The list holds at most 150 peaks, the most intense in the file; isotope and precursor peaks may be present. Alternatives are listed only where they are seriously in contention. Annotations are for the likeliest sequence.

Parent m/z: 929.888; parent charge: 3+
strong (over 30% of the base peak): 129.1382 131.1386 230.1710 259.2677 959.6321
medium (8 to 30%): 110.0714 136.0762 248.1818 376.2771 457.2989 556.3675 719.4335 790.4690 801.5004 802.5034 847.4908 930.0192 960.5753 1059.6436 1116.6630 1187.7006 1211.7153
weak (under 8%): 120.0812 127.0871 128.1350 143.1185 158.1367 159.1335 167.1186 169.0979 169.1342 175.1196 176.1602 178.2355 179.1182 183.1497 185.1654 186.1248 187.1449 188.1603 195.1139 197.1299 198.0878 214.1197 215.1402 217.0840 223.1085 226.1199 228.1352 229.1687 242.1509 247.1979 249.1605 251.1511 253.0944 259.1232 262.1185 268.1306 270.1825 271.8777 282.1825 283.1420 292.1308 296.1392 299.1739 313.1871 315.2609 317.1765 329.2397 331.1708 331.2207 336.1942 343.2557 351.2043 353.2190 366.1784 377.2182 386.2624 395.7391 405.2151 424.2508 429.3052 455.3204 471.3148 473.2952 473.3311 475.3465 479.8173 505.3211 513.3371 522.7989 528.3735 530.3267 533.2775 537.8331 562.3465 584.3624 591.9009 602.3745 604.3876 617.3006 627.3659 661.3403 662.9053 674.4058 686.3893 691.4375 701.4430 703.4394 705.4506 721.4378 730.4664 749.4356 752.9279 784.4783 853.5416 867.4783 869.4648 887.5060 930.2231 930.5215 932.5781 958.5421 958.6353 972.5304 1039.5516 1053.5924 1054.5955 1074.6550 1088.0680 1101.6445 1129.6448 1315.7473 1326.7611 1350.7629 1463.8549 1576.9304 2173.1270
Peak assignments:
376.2771 → y1 +K(+229.16)
505.3211 → y2 +E
959.6321 → y4 +PK(+229.16)
1074.6550 → y5 +D
537.8331 → y5(2+)
1211.7153 → y6 +H
662.9053 → y7(2+) +I
343.2557 → b1 +(+229.16)-L
457.2989 → b2 +N
556.3675 → b3 +V
719.4335 → b4 +Y
790.4690 → b5 +A
847.4908 → b6 +G
960.5753 → b7 +L
1059.6436 → b8 +V
1116.6630 → b9 +G
1187.7006 → b10 +A
1350.7629 → b11 +Y
1463.8549 → b12 +I
1576.9304 → b13 +I
471.3148 → y4-H2O(2+)
315.2609 → a1
429.3052 → a2
528.3735 → a3
691.4375 → a4
932.5781 → a7
186.1248 → NV-CO internal
214.1197 → NV internal
228.1352 → VGA internal
242.1509 → AGL internal
251.1511 → IH internal
253.0944 → HD internal
270.1825 → GLV internal
292.1308 → YAG internal
366.1784 → IHD internal
405.2151 → YAGL internal
455.3204 → PK(+229.16) internal
584.3624 → PK(+229.16)E internal
110.0714 → immonium H
136.0762 → immonium Y
230.1710 → tag ion
128.1350 → tag reporter
129.1382 → tag reporter
131.1386 → tag reporter
Match: (+229.16)-LNVYAGLVGAYIIHDPK(+229.16)EK(+229.16) (confidence 99%)
Mods: a TMT 6/10/11-plex tag on the N-terminus, a TMT 6/10/11-plex tag on K17 and a TMT 6/10/11-plex tag on K19
Molecular formula: C122[13C]12H214N27[15N]3O33
Bond coverage: 17 of 18
Protein match: Laccase (cotA, P07788)
Residues: 162-180
Precursor neutral mass: 2786.642 Da

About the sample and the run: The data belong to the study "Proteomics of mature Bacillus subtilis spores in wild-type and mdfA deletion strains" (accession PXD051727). The sample analysed here came from Bacillus subtilis PY79. The sample: strain: PY79; material: mature spores; extract: high pH reversed-phase peptide fraction; fraction: 7. Protease for the digest: trypsin. Mass spectrometer: Orbitrap Fusion.